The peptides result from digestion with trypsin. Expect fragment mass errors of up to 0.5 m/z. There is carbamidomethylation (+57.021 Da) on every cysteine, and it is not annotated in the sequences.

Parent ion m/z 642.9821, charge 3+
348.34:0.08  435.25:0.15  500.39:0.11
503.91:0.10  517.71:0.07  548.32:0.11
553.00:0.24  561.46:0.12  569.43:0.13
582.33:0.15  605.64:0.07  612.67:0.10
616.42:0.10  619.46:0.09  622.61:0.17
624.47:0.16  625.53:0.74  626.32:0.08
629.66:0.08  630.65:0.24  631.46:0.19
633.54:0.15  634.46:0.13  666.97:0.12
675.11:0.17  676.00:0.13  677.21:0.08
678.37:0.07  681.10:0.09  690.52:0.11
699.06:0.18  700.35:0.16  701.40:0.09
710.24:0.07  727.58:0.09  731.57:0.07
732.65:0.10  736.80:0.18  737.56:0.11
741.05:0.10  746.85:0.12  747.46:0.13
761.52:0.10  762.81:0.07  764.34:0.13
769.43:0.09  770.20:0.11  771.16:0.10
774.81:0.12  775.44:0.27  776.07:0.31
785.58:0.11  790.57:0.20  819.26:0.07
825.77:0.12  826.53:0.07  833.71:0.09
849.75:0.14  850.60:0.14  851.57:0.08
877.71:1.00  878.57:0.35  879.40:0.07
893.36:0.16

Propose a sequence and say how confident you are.
SKSDFIQEVESEISSNK
Confidence: secure
Alternatives: none in contention

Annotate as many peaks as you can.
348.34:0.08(y3)  435.25:0.15(y4)  500.39:0.11(?)
503.91:0.10(?)  517.71:0.07(b9 2+)  548.32:0.11(y5)
553.00:0.24(?)  561.46:0.12(y10 2+)  569.43:0.13(?)
582.33:0.15(b10 2+)  605.64:0.07(?)  612.67:0.10(?)
616.42:0.10(?)  619.46:0.09(?)  622.61:0.17(?)
624.47:0.16(?)  625.53:0.74(y11 2+)  626.32:0.08(?)
629.66:0.08(?)  630.65:0.24(?)  631.46:0.19(?)
633.54:0.15(?)  634.46:0.13(?)  666.97:0.12(?)
675.11:0.17(?)  676.00:0.13(?)  677.21:0.08(?)
678.37:0.07(?)  681.10:0.09(?)  690.52:0.11(b12 2+)
699.06:0.18(?)  700.35:0.16(?)  701.40:0.09(?)
710.24:0.07(?)  727.58:0.09(?)  731.57:0.07(?)
732.65:0.10(?)  736.80:0.18(?)  737.56:0.11(?)
741.05:0.10(?)  746.85:0.12(?)  747.46:0.13(?)
761.52:0.10(?)  762.81:0.07(?)  764.34:0.13(y7)
769.43:0.09(?)  770.20:0.11(?)  771.16:0.10(?)
774.81:0.12(?)  775.44:0.27(?)  776.07:0.31(?)
785.58:0.11(?)  790.57:0.20(b14 2+)  819.26:0.07(?)
825.77:0.12(?)  826.53:0.07(?)  833.71:0.09(?)
849.75:0.14(?)  850.60:0.14(?)  851.57:0.08(?)
877.71:1.00(?)  878.57:0.35(?)  879.40:0.07(?)
893.36:0.16(y8)